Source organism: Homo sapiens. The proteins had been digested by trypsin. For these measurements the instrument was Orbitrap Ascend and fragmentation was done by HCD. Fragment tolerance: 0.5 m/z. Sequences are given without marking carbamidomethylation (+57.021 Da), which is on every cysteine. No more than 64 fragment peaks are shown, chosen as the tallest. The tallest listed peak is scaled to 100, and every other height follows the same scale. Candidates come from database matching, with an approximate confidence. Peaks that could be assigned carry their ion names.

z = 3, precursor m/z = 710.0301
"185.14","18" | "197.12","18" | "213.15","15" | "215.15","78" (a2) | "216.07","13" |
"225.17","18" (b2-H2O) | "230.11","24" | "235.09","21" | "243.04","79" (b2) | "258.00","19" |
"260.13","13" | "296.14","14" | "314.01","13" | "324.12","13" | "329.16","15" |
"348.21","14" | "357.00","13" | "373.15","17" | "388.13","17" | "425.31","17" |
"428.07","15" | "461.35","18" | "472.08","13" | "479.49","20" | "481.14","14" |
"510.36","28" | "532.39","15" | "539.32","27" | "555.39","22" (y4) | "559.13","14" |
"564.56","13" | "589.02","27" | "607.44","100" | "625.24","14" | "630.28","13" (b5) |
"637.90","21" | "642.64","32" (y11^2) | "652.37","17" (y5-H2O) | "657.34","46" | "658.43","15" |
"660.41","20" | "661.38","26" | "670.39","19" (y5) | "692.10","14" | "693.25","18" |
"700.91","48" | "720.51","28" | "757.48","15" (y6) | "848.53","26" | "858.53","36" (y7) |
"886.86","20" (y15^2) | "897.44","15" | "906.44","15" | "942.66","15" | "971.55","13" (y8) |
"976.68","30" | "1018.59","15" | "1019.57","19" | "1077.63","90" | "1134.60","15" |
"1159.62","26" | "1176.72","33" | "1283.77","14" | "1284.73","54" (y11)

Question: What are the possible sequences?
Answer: LEICNLTPDTLTSDTYK[+8.0142]K[+8.0142]
Posterior probability: 0.99

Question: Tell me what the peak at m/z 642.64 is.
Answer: You are looking at y11^2 at m/z 642.64, which corresponds to the last 11 residues (PDTLTSDTYKK), charge 2+.

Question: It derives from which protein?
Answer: Calpain-2 catalytic subunit (CAPN2, P17655), residues 338 to 355.